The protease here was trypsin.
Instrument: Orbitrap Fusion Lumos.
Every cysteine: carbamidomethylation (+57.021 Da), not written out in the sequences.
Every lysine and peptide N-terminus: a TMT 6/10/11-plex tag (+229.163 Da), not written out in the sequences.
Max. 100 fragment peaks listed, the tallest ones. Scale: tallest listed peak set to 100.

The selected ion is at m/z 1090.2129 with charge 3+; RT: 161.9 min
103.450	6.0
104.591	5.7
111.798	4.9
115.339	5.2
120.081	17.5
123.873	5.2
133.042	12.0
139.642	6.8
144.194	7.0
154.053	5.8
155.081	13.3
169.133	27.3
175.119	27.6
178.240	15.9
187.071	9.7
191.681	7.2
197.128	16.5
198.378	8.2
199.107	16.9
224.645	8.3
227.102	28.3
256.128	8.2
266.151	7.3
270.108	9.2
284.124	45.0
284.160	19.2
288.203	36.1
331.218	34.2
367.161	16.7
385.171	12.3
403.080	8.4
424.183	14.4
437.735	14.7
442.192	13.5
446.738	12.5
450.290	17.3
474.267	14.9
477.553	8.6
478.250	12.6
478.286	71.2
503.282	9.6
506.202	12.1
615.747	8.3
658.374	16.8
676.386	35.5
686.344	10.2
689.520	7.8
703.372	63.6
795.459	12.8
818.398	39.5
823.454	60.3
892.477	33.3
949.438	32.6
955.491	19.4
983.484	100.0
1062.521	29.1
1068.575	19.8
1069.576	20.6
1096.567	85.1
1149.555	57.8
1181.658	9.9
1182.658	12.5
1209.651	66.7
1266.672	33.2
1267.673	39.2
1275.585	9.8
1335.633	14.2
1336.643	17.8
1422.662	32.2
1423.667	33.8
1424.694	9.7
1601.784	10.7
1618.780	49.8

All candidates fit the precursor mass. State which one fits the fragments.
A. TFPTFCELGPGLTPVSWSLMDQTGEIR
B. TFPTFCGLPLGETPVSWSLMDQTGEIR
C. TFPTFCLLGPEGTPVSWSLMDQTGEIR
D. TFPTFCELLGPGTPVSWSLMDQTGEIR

C, i.e. TFPTFCLLGPEGTPVSWSLMDQTGEIR.

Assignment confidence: 0.99
Ion assignments: b6 = 983.484 | b7 = 1096.567 | b2 = 478.286 | b8 = 1209.651 | y6 = 703.372 | b5 = 823.454 | y10 = 1149.555 | y14 = 1618.780 | GPE internal = 284.124 | y7 = 818.398 | b9 M+1 = 1267.673 | y2 = 288.203 | b4 = 676.386 | b1 = 331.218 | y12 M+1 = 1423.667 | b9 = 1266.672 | y8 = 949.438 | y12 = 1422.662 | y9 = 1062.521 | PE internal = 227.102 | y1 = 175.119 | PV-CO internal = 169.133 | a7 M+1 = 1069.576 | a7 = 1068.575 | a6 = 955.491 | PVS internal = 284.160 | y11 M+1 = 1336.643 | imm(F) = 120.081 | a2 = 450.290 | PT internal = 199.107 | b4-H2O = 658.374 | PV internal = 197.128 | y4 = 474.267 | y11 = 1335.633 | GP internal = 155.081 | a5 = 795.459 | a8 M+1 = 1182.658 | PEGT internal = 385.171 | PTFC internal = 506.202 | imm(C(cam)) = 133.042 | y6-NH3 = 686.344 | a8 = 1181.658 | EG internal = 187.071 | GTP internal = 256.128 | PVS-H2O internal = 266.151